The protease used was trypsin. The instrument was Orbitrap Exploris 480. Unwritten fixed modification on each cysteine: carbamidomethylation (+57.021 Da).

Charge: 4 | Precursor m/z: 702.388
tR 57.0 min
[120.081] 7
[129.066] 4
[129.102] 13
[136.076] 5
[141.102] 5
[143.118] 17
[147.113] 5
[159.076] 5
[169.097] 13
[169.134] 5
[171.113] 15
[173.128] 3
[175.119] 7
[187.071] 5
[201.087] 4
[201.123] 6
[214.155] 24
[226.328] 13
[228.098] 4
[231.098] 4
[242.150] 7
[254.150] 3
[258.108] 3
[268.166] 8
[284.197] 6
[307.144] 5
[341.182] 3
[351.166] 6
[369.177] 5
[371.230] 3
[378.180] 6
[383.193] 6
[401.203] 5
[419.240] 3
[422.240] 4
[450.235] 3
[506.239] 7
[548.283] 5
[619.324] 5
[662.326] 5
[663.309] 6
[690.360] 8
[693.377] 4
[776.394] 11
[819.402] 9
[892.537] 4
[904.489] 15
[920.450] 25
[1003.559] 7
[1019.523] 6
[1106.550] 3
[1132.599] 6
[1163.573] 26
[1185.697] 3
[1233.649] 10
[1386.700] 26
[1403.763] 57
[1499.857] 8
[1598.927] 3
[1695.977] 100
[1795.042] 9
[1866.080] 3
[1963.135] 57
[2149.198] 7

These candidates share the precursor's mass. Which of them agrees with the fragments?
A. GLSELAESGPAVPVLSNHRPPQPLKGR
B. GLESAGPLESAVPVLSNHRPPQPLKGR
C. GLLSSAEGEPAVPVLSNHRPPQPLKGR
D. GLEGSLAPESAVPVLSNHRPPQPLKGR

C fits best.

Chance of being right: 99%
Fragment assignments: {"143.12": "a2", "171.11": "b2", "175.12": "y1", "258.11": "int. AEG", "268.17": "int. PAV", "284.20": "b3", "371.23": "b4", "892.54": "y8", "1185.70": "y10", "1403.76": "precursor++", "1499.86": "y13", "1598.93": "y14", "1695.98": "y15", "1795.04": "y16", "1866.08": "y17", "1963.14": "y18", "2149.20": "y20"}